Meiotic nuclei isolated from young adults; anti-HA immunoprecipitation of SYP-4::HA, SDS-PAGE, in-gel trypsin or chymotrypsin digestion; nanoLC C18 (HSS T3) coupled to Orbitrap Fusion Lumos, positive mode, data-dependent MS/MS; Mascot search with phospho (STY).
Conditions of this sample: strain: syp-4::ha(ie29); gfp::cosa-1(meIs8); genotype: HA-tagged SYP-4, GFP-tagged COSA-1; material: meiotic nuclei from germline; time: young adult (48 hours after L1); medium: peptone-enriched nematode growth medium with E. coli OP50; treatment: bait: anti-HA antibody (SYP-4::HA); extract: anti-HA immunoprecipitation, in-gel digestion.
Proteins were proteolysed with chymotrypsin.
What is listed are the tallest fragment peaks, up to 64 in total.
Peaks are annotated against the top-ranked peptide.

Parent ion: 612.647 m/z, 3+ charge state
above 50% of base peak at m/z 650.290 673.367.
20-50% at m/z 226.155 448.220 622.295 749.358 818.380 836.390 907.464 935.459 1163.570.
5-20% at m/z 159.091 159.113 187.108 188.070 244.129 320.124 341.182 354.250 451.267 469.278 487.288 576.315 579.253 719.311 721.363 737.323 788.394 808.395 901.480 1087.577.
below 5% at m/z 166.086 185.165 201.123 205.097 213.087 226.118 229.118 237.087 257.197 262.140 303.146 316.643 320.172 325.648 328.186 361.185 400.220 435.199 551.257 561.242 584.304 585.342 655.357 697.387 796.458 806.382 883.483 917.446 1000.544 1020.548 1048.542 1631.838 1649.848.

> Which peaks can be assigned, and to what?
- y1 +W, 205.097
- y2 +D, 320.124
- y3 +K, 448.220
- y4 +K, 576.315
- y5 +P, 673.367
- y6 +D, 788.394
- y7 +I, 901.480
- y8 +V, 1000.544
- y9 +S, 1087.577
- b2 +YR, 320.172
- b3 +D, 435.199
- b5 +GS, 579.253
- b6 +A, 650.290
- b6 2+, 325.648
- b7 +V, 749.358
- b8 +S, 836.390
- b9 +V, 935.459
- b10 +I, 1048.542
- b11 +D, 1163.570
- b15, 1631.838
- y5-H2O, 655.357
- b2-NH3, 303.146
- b5-H2O, 561.242
- b6-H2O 2+, 316.643
- b8-H2O, 818.380
- b9-H2O, 917.446
- a5, 551.257
- a6, 622.295
- a7, 721.363
- a8, 808.395
- a9, 907.464
- a10, 1020.548
- int VS-CO, 159.113
- int VS, 187.108
- int ID-CO, 201.123
- int DP, 213.087
- int PK, 226.155
- int ID, 229.118
- int KD, 244.129
- int KK, 257.197
- int VID, 328.186
- int DPK, 341.182
- int PKK, 354.250
- int DPKK, 469.278
- Imm-W, 159.091

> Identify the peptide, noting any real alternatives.
YRDGSAVSVIDPKKDW (prob. 99%)

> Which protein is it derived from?
Probable citrate synthase, mitochondrial (cts-1, P34575), residues 223 to 238.

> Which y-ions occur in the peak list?
y1, y2, y3, y4, y5, y6, y7, y8 and y9.

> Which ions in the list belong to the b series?
b2, b3, b5, b6, b7, b8, b9, b10, b11 and b15.

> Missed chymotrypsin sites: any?
Missed cleavages: 1; C-terminal to Y1.